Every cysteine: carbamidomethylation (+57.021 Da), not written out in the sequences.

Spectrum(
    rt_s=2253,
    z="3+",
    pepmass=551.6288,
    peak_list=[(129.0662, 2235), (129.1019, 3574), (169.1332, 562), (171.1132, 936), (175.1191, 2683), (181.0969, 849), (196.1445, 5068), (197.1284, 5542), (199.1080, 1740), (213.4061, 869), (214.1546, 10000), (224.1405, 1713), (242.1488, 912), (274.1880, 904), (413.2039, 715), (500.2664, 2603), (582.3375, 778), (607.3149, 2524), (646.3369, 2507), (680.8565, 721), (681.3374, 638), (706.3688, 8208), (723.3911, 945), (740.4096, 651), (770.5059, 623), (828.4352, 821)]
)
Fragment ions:
m/z 175.12: y1
m/z 740.41: y7
m/z 500.27: y10++
m/z 607.31: y12++
m/z 706.37: y14++
m/z 242.15: b2
m/z 723.39: y7-NH3
m/z 224.14: b2-H2O
m/z 214.15: a2
m/z 171.11: int(PT-CO)
m/z 181.10: int(PT-H2O)
m/z 199.11: int(PT)
m/z 413.20: int(PTVD)
Best candidate: QIPTVDTSAPAPGSRR
Est. probability: 0.90
Could also be: none found
Mods: none
Formula: C69H117N23O24
Calculated monoisotopic mass: 1651.8642 Da
Neutral mass: 1651.865 Da

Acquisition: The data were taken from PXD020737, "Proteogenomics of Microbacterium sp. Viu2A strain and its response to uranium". Sample origin: Microbacterium sp. The sample: strain: Viu2A. The peptides come from proteins digested with trypsin. Mass spectrometer: Q Exactive HF.